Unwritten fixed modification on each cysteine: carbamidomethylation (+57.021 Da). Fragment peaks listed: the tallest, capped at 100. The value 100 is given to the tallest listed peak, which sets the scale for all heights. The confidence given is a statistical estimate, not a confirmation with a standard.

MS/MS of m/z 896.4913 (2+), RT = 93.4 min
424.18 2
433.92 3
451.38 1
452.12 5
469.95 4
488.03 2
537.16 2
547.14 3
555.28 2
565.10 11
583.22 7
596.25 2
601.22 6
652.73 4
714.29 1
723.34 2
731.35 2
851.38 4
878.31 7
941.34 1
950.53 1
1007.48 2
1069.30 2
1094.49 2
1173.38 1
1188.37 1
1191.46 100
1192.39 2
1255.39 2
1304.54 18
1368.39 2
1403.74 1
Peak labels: y3+ = 424.18 | y4+ = 537.16 | y5+ = 723.34 | y6+ = 851.38 | y10+ = 1191.46 | y10++ = 596.25 | y11+ = 1304.54 | y11++ = 652.73 | b6+ = 601.22 | b13+ = 1368.39 | b5-H2O+ = 469.95 | b6-H2O+ = 583.22 | y10+ 13C = 1192.39
Suggested sequence: STLSVIPSGVQWIQDR(+6.02)
Assignment confidence: almost certain
Modifications: a heavy SILAC label on R16
Monoisotopic mass: 1790.9622 Da
Precursor error: +3.2 ppm
Bond coverage: 6 of 15
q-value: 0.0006
Protein match: Sulfide:quinone oxidoreductase, mitochondrial (Sqor, Q9R112)
Protein positions: 102-117
Species: Mus musculus
Residues the ladder does not order: S1-V5, P7-V10, Q14-R16

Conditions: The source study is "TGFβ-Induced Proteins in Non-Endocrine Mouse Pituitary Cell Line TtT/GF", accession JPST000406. The sample originates from Mus musculus. The sample: strain: TtT/GF; material: cultured cells; silac mix: vehicle (light) and SB431542 TGFβ receptor I inhibitor (heavy); fraction: fraction 9. Enzymatic digestion was performed using trypsin. Measured on LTQ Orbitrap. Fragments were measured at unit resolution, so match them within 0.5 m/z.